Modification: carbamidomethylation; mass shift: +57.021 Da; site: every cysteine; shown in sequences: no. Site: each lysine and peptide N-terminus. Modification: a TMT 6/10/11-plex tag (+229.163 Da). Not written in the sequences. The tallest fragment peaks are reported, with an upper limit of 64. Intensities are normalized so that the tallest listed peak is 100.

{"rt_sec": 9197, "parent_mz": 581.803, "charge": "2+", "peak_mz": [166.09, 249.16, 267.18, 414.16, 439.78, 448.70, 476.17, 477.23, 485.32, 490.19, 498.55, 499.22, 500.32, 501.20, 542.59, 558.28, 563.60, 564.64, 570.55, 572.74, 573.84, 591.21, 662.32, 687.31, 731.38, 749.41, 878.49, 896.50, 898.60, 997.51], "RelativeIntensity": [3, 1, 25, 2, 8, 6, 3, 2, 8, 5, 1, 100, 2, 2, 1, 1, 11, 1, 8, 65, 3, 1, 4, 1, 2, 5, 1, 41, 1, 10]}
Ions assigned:
| m/z | ion |
|---|---|
| 166.09 | y1 +F |
| 267.18 | y2 +T |
| 414.16 | y3 +F |
| 476.17 | b2 +FV |
| 662.32 | b4 +DA |
| 749.41 | b5 +S |
| 896.50 | b6 +F |
| 997.51 | b7 +T |
| 731.38 | b5-H2O |
| 878.49 | b6-H2O |
| 572.74 | precursor-H2O^2+ |
Peptide: FVDASFTF
Confidence: 0.99
Formula: C54[13C]4H80N9[15N]O15
Theoretical neutral mass: 1161.5909 Da
Share of listed intensity explained: 50%
Bond coverage: 5 of 7
Taxon: Paratrimastix pyriformis
Measured neutral mass: 1161.591 Da
Specificity: one end was not made by the enzyme

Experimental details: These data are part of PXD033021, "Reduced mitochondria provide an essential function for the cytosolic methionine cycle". The sample material stems from Paratrimastix pyriformis. The sample: material: cells; tmt channels: differential centrifugation subcellular fractions (LOPIT). Enzyme used for proteolysis: trypsin. Recorded with CID fragmentation (instrument: Orbitrap Fusion). Expect fragment mass errors of up to 0.5 m/z.